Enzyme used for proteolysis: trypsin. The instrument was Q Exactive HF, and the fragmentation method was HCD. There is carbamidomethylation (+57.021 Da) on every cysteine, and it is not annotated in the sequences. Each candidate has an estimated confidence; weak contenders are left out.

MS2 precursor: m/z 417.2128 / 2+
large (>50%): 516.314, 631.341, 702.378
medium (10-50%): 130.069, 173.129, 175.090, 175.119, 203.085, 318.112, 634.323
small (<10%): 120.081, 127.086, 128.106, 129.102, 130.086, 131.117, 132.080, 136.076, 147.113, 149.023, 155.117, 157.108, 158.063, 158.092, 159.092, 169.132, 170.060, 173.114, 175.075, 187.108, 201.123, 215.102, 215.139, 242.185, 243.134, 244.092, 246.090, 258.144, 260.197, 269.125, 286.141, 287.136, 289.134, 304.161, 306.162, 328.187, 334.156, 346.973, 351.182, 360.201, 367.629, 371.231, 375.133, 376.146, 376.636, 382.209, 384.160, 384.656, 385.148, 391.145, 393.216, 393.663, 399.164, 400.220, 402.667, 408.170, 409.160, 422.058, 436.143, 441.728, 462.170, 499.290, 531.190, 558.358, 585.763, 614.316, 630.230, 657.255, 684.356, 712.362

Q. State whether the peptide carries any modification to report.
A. No, none.

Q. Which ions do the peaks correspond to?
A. y1 +R (175.119) | y2 +E (304.161) | y4 +VL (516.314) | y5 +D (631.341) | y6 +A (702.378) | b2 +MA (203.085) | b3 +D (318.112) | y1-H2O (157.108) | y1-NH3 (158.092) | y2-NH3 (287.136) | y3-NH3 (400.220) | y4-NH3 (499.290) | y5-NH3 (614.316) | a2 (175.090) | int. DV-CO (187.108) | int. DV (215.102) | int. LE-CO (215.139) | int. LE (243.134) | int. ADV (286.141) | int. DVL (328.187)

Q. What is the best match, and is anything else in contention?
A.
1. MADVLER (95%)

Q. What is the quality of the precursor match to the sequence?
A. -0.3 ppm, based on a calculated m/z of 417.2129.